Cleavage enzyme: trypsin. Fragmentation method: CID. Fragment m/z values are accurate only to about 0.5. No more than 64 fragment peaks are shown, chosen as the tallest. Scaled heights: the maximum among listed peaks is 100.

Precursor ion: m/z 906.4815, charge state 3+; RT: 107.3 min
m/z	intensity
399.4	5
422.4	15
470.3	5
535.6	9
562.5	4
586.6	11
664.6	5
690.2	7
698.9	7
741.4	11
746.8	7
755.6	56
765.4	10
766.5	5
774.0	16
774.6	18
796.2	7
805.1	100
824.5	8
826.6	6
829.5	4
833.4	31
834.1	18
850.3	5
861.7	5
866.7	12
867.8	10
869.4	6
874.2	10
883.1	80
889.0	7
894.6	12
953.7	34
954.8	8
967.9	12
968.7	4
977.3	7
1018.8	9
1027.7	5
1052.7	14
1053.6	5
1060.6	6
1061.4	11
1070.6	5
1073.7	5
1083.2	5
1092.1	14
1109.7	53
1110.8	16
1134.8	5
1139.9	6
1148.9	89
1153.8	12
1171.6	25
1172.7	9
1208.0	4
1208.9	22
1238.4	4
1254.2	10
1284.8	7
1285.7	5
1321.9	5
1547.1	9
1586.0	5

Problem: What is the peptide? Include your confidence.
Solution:
#1 HR[+10.0083]ETYEIMTPQLVGVSTTELPLGK[+8.0142] (99%)

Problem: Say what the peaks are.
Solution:
mz,ion
422.4,y4
470.3,b7++
535.6,y5 or b8++
586.6,b9++
664.6,y6
698.9,b11++
755.6,b12++
774.0,y15++
796.2,b13-H2O++
805.1,b13++
826.6,b6
833.4,b14++
866.7,y8
874.2,b15-H2O++
883.1,b15++
953.7,y9
954.8,y9 isotope
977.3,b17++
1018.8,b18-H2O++
1027.7,b18++
1052.7,y10
1070.6,b8
1083.2,b19-H2O++
1092.1,b19++
1109.7,y11
1110.8,y11 isotope
1148.9,b20++
1171.6,b9
1172.7,b9 isotope
1208.9,y12
1321.9,y13

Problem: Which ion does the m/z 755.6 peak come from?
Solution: The signal at m/z 755.6 corresponds to b12++, namely the first 12 residues (HRETYEIMTPQL), charge 2+.

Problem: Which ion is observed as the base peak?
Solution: That peak, m/z 805.1, is b13++: the first 13 residues (HRETYEIMTPQLV), charge 2+.

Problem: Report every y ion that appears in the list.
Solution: y4, y6, y8, y9, y10, y11, y12, y13 and y15.

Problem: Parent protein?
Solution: 2-isopropylmalate synthase (leuA, A6QIQ3), residues 307 to 330.